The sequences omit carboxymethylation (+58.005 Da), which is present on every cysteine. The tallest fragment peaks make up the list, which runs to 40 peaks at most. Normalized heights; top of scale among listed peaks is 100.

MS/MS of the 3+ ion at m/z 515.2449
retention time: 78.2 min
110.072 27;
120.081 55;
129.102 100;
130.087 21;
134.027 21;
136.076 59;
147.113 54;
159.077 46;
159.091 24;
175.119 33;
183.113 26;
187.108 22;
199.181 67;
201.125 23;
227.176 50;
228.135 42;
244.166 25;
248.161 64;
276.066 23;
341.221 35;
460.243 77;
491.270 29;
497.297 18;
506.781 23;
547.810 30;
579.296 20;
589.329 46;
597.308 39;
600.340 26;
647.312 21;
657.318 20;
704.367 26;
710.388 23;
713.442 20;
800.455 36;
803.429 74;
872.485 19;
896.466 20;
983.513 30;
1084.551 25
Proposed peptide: INCATSWIHPDTK
Confidence: high, 99%
Monoisotopic mass: 1542.7137 Da
Error: -0.5 ppm
Explained intensity: 39%
Cleavages seen: 9 of 12
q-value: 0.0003
Source protein: Mitogen-activated protein kinase kinase kinase kinase 5 (MAP4K5, Q9Y4K4)
Taxon: Homo sapiens
Measured neutral mass: 1542.713 Da
Peak labels: {"y1": 147.113, "y2": 248.161, "y4": 460.243, "y5": 597.308, "y6": 710.388, "y7": 896.466, "y8": 983.513, "y9": 1084.551, "b2": 228.135, "y1-H2O": 129.102, "y1-NH3": 130.087, "y5-H2O": 579.296, "H immonium": 110.072, "W immonium": 159.091}

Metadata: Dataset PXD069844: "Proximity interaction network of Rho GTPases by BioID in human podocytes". Source species: Homo sapiens. Recorded for this sample: material: immortalized podocytes, streptavidin pulldown; treatment: BioID bait Cdc42; genotype: wild type. Protease for the digest: trypsin. MS used: Orbitrap Fusion.